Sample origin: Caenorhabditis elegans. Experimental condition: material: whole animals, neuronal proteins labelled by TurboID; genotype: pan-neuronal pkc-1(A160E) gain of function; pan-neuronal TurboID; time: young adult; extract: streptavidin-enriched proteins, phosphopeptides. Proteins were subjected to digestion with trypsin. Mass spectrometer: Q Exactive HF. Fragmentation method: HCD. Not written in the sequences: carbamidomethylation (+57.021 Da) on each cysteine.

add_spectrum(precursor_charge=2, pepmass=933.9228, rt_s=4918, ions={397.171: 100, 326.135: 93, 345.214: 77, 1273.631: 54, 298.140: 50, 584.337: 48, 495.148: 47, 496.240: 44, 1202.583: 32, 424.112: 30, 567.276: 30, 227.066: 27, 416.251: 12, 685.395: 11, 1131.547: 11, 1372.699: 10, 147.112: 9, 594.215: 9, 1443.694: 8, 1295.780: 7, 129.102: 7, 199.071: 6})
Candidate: (+42.01)-S(+79.97)DVAVAADTTETPAAPTK (confidence 99%)
Formula: C75H124N19O34P | Calculated monoisotopic mass: 1865.8296 Da | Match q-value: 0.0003 | Protein match: Histone H1.4 (hil-4, O17536) | Measured neutral mass: 1865.831 Da
Explained peaks:
147.112 y1
345.214 y3
416.251 y4
584.337 y6
685.395 y7
1131.547 y11
1202.583 y12
1273.631 y13
1372.699 y14
424.112 b3
495.148 b4
594.215 b5
129.102 y1-H2O
227.066 b2-H3PO4
326.135 b3-H3PO4
397.171 b4-H3PO4
496.240 b5-H3PO4
567.276 b6-H3PO4